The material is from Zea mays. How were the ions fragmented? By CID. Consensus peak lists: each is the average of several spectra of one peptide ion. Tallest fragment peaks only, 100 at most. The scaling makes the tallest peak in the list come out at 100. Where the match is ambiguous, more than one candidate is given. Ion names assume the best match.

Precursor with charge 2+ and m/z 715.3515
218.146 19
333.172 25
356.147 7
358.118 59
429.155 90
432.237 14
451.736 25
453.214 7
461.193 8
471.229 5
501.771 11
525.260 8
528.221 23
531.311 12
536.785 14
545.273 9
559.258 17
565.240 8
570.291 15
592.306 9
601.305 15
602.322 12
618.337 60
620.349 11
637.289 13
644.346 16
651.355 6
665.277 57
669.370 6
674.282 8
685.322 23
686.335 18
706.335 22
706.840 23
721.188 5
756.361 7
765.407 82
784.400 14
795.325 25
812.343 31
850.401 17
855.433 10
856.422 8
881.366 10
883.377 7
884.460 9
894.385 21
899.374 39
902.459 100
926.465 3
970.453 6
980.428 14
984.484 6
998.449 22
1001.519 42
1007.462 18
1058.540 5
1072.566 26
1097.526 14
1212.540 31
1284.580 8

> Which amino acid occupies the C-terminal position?
Lysine, i.e. K.

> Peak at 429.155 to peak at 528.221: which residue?
Here the gap is 99.066, a match for valine (V) with its residue mass of 99.068.

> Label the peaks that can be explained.
218.146 is y(2), 333.172 is y(3), 432.237 is y(4), 531.311 is y(5), 618.337 is y(6), 765.407 is y(7), 902.459 is y(8), 451.736 is y(8)^2, 1001.519 is y(9), 1072.566 is y(10), 536.785 is y(10)^2, 601.305 is y(11)^2, 358.118 is b(3), 429.155 is b(4), 528.221 is b(5), 665.277 is b(6), 812.343 is b(7), 899.374 is b(8), 998.449 is b(9), 1097.526 is b(10), 1212.540 is b(11), 884.460 is y(8)-18, 984.484 is y(9)-17, 592.306 is y(11)-18^2, 881.366 is b(8)-18, 980.428 is b(9)-18, 637.289 is a(6), 970.453 is a(9), 706.335 is precursor-18^2, 471.229 is VHFS internal, 706.840 is precursor-18^2 iso1

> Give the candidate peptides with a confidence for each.
[Acetyl]-GEEAVHFSVVDAK, probability 99%

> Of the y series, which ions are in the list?
y2, y3, y4, y5, y6, y7, y8, y9, y10 and y11.

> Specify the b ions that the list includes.
b3, b4, b5, b6, b7, b8, b9, b10 and b11.

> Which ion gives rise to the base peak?
Peak m/z 902.459 -> y(8): the last 8 residues (HFSVVDAK), charge 1+.

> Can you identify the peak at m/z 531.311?
For m/z 531.311, the assignment is y(5): the last 5 residues (VVDAK), charge 1+.